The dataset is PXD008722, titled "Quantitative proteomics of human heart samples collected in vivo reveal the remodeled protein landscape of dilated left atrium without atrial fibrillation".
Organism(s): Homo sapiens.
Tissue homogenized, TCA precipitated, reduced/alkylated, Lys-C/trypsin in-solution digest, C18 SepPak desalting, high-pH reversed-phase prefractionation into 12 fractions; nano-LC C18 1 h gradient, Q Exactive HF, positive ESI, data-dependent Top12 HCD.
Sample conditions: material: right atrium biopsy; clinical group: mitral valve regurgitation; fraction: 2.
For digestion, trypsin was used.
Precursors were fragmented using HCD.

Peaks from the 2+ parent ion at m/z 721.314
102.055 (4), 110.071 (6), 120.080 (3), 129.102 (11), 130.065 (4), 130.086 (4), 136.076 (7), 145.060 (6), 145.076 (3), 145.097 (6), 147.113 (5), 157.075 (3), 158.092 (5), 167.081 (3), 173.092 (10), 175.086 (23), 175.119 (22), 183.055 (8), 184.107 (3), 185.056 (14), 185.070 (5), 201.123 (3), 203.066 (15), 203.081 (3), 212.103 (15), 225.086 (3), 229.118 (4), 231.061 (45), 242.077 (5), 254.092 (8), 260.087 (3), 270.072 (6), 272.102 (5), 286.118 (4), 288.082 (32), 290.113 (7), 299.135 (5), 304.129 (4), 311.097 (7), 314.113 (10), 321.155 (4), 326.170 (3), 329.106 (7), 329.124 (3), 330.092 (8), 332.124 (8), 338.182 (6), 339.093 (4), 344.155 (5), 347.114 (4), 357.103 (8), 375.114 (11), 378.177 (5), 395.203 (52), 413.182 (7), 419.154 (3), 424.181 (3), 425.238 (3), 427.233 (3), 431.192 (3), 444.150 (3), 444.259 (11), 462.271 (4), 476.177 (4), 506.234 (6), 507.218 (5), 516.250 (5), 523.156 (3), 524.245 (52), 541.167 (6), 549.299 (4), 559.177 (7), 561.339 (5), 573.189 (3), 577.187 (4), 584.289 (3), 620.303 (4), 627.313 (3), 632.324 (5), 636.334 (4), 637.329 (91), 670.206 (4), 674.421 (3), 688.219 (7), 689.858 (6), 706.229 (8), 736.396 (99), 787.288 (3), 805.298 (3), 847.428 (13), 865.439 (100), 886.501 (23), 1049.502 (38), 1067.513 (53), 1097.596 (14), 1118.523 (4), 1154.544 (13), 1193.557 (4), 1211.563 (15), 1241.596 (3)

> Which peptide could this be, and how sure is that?
* DDGSW[Oxidation]EVIEGYR [90%]

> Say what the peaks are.
102.055 is imm. E, 136.076 is imm. Y, 145.060 is GS internal, 158.092 is y1-NH3, 175.119 is y1, 201.123 is EV-CO internal, 203.066 is a2, 229.118 is EV internal, 231.061 is b2, 260.087 is a3, 270.072 is b3-H2O, 272.102 is SW[Oxidation]-H2O internal, 288.082 is b3, 290.113 is SW[Oxidation] internal, 304.129 is W[Oxidation]E-CO internal, 314.113 is W[Oxidation]E-H2O internal, 321.155 is y2-NH3, 332.124 is W[Oxidation]E internal, 338.182 is y2, 357.103 is b4-H2O, 375.114 is b4, 378.177 is y3-NH3, 395.203 is y3, 413.182 is W[Oxidation]EV-H2O internal, 419.154 is SW[Oxidation]E internal, 431.192 is W[Oxidation]EV internal, 476.177 is GSW[Oxidation]E internal, 506.234 is y4-H2O, 507.218 is y4-NH3, 524.245 is y4, 559.177 is b5-H2O, 577.187 is b5, 620.303 is y5-NH3, 637.329 is y5, 688.219 is b6-H2O, 706.229 is b6, 736.396 is y6, 787.288 is b7-H2O, 805.298 is b7, 847.428 is y7-H2O, 865.439 is y7, 1049.502 is y8-H2O, 1067.513 is y8, 1154.544 is y9, 1193.557 is y10-H2O, 1211.563 is y10

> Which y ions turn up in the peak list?
y1, y2, y3, y4, y5, y6, y7, y8, y9 and y10.

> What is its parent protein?
Glutamate dehydrogenase 2, mitochondrial (GLUD2, P49448), residues 125 to 136 (other genes whose proteins hold it: 1).